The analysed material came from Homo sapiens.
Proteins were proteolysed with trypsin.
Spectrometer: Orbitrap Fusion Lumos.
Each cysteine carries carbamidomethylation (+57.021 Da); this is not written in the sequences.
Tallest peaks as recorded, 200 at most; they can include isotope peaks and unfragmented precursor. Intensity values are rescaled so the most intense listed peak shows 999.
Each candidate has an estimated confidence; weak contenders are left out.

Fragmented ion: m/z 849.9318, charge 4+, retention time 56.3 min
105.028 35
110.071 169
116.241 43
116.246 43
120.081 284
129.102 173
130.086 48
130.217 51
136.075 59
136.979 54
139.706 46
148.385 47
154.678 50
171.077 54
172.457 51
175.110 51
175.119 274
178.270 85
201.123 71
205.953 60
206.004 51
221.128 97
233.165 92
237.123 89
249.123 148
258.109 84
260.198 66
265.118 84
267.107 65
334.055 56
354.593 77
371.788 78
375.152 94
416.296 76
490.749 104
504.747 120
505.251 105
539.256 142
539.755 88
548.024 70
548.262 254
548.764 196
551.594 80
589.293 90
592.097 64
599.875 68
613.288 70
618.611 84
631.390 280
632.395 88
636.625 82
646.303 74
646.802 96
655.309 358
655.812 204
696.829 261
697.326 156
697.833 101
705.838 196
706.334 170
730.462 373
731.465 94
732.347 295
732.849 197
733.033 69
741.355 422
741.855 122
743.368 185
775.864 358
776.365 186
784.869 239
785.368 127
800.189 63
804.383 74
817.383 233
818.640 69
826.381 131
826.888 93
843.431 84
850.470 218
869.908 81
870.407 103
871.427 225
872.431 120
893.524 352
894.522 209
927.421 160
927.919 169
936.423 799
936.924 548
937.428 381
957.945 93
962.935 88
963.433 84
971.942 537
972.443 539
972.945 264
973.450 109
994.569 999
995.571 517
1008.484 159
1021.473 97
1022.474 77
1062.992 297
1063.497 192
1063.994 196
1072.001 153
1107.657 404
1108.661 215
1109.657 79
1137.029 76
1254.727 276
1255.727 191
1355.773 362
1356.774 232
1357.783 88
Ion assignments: 175.12 is y1 +R | 416.30 is y3 +LK | 631.39 is y5 +QS | 730.46 is y6 +V | 893.52 is y7 +Y | 994.57 is y8 +T | 1107.66 is y9 +I | 1254.73 is y10 +F | 1355.77 is y11 +T | 743.37 is b6 | 871.43 is b7 +Q | 1008.48 is b8 +H | 504.75 is b8^2 | 548.26 is b9^2 +S | 655.31 is b11^2 +VD | 705.84 is b12^2 +T | 741.36 is b13^2 +A | 784.87 is b14^2 +S | 936.42 is b17^2 +TSD | 971.94 is b18^2 +A | 1021.47 is b19^2 +V | 1072.00 is b20^2 +T | 539.26 is b9-H2O^2 | 646.30 is b11-H2O^2 | 646.80 is b11-NH3^2 | 696.83 is b12-H2O^2 | 732.35 is b13-H2O^2 | 775.86 is b14-H2O^2 | 826.38 is b15-H2O^2 | 869.91 is b16-H2O^2 | 870.41 is b16-NH3^2 | 927.42 is b17-H2O^2 | 962.94 is b18-H2O^2 | 1062.99 is b20-H2O^2 | 1137.03 is b21-NH3^2 | 843.43 is a7 | 201.12 is int. VT | 221.13 is int. TF-CO | 237.12 is int. TY-CO | 249.12 is int. TF | 258.11 is int. QE | 265.12 is int. TY | 375.15 is int. DTAS | 110.07 is H immonium | 120.08 is F immonium | 136.08 is Y immonium | 505.25 is b8^2 iso1 | 539.76 is b9-H2O^2 iso1 | 548.76 is b9^2 iso1 | 632.40 is y5 iso1 | 655.81 is b11^2 iso1 | 697.33 is b12-H2O^2 iso1 | 697.83 is b12-H2O^2 iso2 | 706.33 is b12^2 iso1 | 731.47 is y6 iso1 | 732.85 is b13-H2O^2 iso1 | 741.86 is b13^2 iso1 | 776.37 is b14-H2O^2 iso1 | 785.37 is b14^2 iso1 | 826.89 is b15-H2O^2 iso1 | 872.43 is b7 iso1 | 894.52 is y7 iso1 | 927.92 is b17-H2O^2 iso1 | 936.92 is b17^2 iso1 | 937.43 is b17^2 iso2 | 963.43 is b18-H2O^2 iso1 | 972.44 is b18^2 iso1 | 972.95 is b18^2 iso2 | 973.45 is b18^2 iso3 | 995.57 is y8 iso1 | 1063.50 is b20-H2O^2 iso1 | 1063.99 is b20-H2O^2 iso2 | 1108.66 is y9 iso1 | 1109.66 is y9 iso2 | 1255.73 is y10 iso1 | 1356.77 is y11 iso1 | 1357.78 is y11 iso2
Proposed peptide: SRQELEQHSVDTASTSDAVTFITYVQSLKR, probability 0.99
Modified residues: none; Chemical formula: C145H234N42O52; Monoisotopic mass: 3395.6957 Da; Share of listed intensity explained: 85%; Backbone bonds with an ion: 19 of 29; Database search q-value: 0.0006; Protein's organism: Homo sapiens; Neutral mass: 3395.698 Da; Residues whose order the peaks leave open: S1-E6, V10-D11, T15-D17, Q26-S27, L28-K29